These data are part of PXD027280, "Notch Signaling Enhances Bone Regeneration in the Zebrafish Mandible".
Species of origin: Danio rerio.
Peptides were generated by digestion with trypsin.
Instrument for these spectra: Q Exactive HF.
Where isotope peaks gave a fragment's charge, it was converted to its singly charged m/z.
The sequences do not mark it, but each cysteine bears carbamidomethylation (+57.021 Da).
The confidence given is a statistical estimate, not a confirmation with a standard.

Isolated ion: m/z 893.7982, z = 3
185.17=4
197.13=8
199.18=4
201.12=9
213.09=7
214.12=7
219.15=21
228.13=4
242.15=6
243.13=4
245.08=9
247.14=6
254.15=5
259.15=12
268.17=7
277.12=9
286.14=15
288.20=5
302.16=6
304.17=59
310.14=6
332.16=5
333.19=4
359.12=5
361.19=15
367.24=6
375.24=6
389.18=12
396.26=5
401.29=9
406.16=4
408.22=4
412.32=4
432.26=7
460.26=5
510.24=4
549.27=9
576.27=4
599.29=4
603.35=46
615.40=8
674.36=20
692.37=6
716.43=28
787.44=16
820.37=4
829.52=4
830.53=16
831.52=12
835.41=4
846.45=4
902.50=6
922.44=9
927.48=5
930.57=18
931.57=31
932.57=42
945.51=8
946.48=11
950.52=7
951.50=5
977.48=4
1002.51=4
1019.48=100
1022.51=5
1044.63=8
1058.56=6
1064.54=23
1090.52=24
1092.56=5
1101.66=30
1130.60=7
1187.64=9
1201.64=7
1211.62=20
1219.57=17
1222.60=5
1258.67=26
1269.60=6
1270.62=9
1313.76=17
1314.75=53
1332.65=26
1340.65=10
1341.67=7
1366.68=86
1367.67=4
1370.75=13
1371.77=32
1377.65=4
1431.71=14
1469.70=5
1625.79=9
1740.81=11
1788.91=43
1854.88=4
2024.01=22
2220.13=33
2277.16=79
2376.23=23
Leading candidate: GVFVGPVAVIDGHVLEAPPFESWEK
Confidence: 0.98
Modifications: none | Monoisotopic mass: 2678.3744 Da | Share of listed intensity explained: 33% | Bond coverage: 13 of 24 | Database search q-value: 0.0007 | From protein: Carboxylic ester hydrolase (si:ch211-71n6.4, A0A0R4IYT8) | Residues: 355-379 | Protein's organism: Danio rerio | Neutral mass: 2678.373 Da | Residues the ladder does not order: G1-F3, P6-V7, A8-I10, G12-H13, P19-E21, S22-K25
Matched peaks: 254.15 (VGP internal); 268.17 (PVA internal); 286.14 (IDG internal); 304.17 (b3); 367.24 (PVAV internal); 432.26 (a5); 460.26 (b5); 510.24 (y8++); 549.27 (y4); 922.44 (y7); 1019.48 (y8); 1090.52 (y9); 1219.57 (y10); 1332.65 (y11); 1431.71 (y12); 1625.79 (y14); 1740.81 (y15); 2024.01 (y18); 2220.13 (y20); 2277.16 (y21); 2376.23 (y22)